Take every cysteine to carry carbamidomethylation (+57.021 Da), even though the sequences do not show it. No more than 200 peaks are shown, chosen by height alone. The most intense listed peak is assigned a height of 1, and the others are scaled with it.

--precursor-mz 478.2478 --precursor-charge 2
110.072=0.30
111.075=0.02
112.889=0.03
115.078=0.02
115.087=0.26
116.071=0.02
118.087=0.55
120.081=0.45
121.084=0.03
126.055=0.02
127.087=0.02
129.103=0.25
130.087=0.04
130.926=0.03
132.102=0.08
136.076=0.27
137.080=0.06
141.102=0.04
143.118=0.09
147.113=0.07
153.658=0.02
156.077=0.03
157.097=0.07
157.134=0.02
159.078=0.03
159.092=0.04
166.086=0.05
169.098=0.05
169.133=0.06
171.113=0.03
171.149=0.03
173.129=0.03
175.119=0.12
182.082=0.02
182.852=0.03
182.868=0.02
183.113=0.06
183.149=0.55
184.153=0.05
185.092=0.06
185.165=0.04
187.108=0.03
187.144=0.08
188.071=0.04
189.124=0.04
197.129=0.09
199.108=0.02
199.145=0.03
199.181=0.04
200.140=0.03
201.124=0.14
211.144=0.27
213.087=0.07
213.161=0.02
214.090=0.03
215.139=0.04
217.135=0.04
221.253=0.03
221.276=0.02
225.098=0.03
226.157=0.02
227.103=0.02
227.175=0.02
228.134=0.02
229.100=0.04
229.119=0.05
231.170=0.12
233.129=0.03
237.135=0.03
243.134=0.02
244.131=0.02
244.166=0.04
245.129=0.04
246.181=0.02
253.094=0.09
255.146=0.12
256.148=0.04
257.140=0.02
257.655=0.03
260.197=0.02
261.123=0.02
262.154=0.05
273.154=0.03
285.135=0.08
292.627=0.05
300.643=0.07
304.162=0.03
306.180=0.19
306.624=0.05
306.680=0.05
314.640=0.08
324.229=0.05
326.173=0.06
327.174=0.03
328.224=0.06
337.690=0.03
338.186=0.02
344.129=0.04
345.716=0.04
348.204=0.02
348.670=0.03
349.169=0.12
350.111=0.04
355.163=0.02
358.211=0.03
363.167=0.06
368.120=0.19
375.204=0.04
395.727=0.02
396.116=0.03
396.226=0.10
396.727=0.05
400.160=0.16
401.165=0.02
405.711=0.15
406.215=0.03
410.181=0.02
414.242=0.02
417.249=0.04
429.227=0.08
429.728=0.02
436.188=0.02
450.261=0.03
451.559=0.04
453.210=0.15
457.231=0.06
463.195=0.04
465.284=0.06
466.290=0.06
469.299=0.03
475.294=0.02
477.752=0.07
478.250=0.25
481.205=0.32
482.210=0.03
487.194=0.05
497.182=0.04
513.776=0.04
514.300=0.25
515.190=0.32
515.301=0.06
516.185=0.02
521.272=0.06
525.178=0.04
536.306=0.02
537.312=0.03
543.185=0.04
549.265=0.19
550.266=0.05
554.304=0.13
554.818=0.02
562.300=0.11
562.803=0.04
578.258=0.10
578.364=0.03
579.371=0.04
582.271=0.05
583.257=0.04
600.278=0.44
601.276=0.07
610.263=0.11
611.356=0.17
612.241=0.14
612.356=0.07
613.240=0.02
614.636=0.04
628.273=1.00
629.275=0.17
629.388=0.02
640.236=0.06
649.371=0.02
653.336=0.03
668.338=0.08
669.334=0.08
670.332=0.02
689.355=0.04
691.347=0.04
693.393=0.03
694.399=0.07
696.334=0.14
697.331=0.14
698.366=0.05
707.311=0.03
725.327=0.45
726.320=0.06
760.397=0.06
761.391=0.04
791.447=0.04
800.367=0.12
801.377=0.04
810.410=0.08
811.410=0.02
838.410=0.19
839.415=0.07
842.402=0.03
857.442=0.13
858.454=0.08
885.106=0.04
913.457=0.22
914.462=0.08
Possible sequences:
1. LDDHFPLV (90%)
Modifications: none
Molecular formula: C45H66N10O13
Calculated monoisotopic mass: 954.4811 Da
Precursor error: -0.0 ppm
Bond coverage: 6 of 7
Protein match: Fumarate hydratase, mitochondrial (FUM1, P08417)
Residues: 111-118
Stretches of unproven order: D3-H4
Fragment ions: 118.087 [y1 +V] | 231.170 [y2 +L] | 328.224 [y3 +P] | 475.294 [y4 +F] | 842.402 [y7 +DDH] | 229.119 [b2 +LD] | 481.205 [b4 +DH] | 628.273 [b5 +F] | 314.640 [b5(2+)] | 725.327 [b6 +P] | 363.167 [b6(2+)] | 838.410 [b7 +L] | 213.161 [y2-H2O] | 463.195 [b4-H2O] | 610.263 [b5-H2O] | 707.311 [b6-H2O] | 201.124 [a2] | 453.210 [a4] | 600.278 [a5] | 697.331 [a6] | 810.410 [a7] | 478.250 [p(2+)] | 358.211 [internal-FPL] | 368.120 [internal-DDH] | 400.160 [internal-DHF] | 515.190 [internal-DDHF] | 110.072 [imm. H] | 120.081 [imm. F] | 111.075 [imm. H M+1] | 121.084 [imm. F M+1] | 401.165 [internal-DHF M+1] | 482.210 [b4 M+1] | 601.276 [a5 M+1] | 629.275 [b5 M+1] | 811.410 [a7 M+1] | 839.415 [b7 M+1]

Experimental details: Sample origin: Saccharomyces cerevisiae. The digest was prepared with trypsin. Instrument used: Q Exactive HF. Fragmentation used: HCD.